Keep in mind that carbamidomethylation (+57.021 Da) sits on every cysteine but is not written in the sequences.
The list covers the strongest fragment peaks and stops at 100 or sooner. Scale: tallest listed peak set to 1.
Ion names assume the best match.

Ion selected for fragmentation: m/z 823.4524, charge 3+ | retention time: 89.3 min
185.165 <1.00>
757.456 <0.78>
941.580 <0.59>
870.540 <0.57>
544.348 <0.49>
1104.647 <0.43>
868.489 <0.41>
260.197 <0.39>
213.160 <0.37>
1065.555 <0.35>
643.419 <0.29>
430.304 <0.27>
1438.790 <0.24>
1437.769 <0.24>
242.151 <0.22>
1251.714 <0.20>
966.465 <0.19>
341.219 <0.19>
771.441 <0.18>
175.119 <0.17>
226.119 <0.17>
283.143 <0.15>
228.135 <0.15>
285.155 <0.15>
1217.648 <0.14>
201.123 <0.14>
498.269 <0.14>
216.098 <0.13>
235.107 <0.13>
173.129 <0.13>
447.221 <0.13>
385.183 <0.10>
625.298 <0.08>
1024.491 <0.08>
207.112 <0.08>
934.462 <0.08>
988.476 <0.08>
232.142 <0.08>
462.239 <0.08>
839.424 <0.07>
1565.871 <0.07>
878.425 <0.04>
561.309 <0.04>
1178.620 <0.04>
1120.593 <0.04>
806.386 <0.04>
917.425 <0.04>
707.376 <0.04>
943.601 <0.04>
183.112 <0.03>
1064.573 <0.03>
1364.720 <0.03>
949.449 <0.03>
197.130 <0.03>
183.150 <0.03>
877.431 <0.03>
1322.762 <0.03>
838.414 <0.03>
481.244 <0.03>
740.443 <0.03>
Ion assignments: [(260.197, "y2 +LK"), (430.304, "y4 +GI"), (544.348, "y5 +N"), (643.419, "y6 +V"), (757.456, "y7 +N"), (870.540, "y8 +L"), (941.580, "y9 +A"), (1104.647, "y10 +Y"), (1251.714, "y11 +F"), (1322.762, "y12 +A"), (1437.769, "y13 +D"), (1565.871, "y14 +K"), (1064.573, "y20^2"), (213.160, "b2 +VL"), (341.219, "b3 +Q"), (1217.648, "b12"), (1364.720, "b13 +F"), (740.443, "y7-NH3"), (185.165, "a2"), (207.112, "internal YA-CO"), (216.098, "internal QS"), (228.135, "internal LN"), (235.107, "internal YA"), (285.155, "internal NGI"), (385.183, "internal NVNG"), (462.239, "internal KDAF")]
Best hit: VLQSSSSTLKDAFYALNVNGILK - 0.99
Calculated monoisotopic mass: 2467.3322 Da
Backbone bonds with an ion: 14 of 22
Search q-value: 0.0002
Order not fixed by the main ion series: V1-L2, S4-L9, G20-I21, L22-K23
Further peaks fit a co-eluting peptide: LAGPQLVQMFIGDGAK (2+), giving b3 242.151, y5 447.221, y7 707.376, y8 838.414, y11 1178.620

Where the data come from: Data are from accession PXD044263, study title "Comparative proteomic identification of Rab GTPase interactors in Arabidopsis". The sample derives from Arabidopsis thaliana. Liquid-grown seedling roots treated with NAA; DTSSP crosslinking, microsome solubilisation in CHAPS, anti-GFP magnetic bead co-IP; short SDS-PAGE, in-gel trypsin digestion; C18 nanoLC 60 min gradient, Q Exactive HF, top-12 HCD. The sample: strain: Col-0; material: roots; treatment: naphthyl acetic acid; dose: 5 µM; time: 3 days after treatment (17 days growth); medium: 0.3x Murashige and Skoog, 1% sucrose, liquid; extract: anti-GFP co-immunoprecipitation of crosslinked microsomes. Digestion of the proteins employed trypsin.